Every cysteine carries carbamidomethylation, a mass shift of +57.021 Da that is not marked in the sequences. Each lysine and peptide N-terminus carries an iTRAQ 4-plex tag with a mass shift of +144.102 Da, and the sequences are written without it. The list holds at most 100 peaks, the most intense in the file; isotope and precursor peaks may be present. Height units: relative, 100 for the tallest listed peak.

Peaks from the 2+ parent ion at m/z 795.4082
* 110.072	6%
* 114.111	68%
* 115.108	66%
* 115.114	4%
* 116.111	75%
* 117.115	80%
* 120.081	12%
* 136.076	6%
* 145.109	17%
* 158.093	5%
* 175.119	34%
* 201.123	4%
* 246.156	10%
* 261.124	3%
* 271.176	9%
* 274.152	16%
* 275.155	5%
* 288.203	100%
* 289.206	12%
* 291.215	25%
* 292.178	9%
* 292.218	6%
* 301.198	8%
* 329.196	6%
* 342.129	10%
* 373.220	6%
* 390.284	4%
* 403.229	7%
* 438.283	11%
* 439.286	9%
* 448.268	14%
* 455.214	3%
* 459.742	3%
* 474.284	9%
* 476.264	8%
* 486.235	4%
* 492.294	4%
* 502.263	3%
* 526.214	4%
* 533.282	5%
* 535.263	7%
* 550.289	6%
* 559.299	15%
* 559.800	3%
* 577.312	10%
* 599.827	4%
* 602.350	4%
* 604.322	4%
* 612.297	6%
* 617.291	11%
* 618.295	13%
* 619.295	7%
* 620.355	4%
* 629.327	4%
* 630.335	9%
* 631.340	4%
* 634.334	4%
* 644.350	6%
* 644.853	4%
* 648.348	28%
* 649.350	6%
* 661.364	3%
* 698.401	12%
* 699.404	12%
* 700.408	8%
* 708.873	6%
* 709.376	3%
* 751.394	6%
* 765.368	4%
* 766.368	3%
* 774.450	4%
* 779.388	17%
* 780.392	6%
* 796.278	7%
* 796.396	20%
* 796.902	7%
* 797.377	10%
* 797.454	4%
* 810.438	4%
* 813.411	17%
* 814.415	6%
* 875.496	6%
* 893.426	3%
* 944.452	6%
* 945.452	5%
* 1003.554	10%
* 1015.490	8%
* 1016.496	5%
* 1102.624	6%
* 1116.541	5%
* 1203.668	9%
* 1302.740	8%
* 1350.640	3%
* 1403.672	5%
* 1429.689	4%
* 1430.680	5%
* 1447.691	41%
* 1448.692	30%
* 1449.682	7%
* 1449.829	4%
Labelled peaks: {"291.215": "y1", "438.283": "y2", "698.401": "y4", "274.152": "b1", "373.220": "b2", "502.263": "b3", "617.291": "b4", "246.156": "a1", "120.081": "imm F", "136.076": "imm Y", "145.109": "intact tag", "114.111": "tag reporter", "115.108": "tag reporter", "115.114": "tag reporter", "116.111": "tag reporter", "117.115": "tag reporter", "275.155": "b1 M+1", "292.218": "y1 M+1"}
Putative peptide: EVEDFQPYFK
Probability: 90%
Share of listed intensity explained: 37%
Backbone bonds with an ion: 7 of 9
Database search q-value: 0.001
Protein match: Peroxiredoxin-like 2A (Prxl2a, Q9CYH2)
Species: Mus musculus
Neutral mass: 1588.802 Da

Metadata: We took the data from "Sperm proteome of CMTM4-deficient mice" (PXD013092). Material from Mus musculus was analysed. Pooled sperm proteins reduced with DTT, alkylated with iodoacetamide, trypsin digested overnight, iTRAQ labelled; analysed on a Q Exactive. Experimental condition: material: sperm; itraq mix: Cmtm4 knockout and wild type. Peptides were generated by digestion with trypsin. Mass spectrometer used: Q Exactive.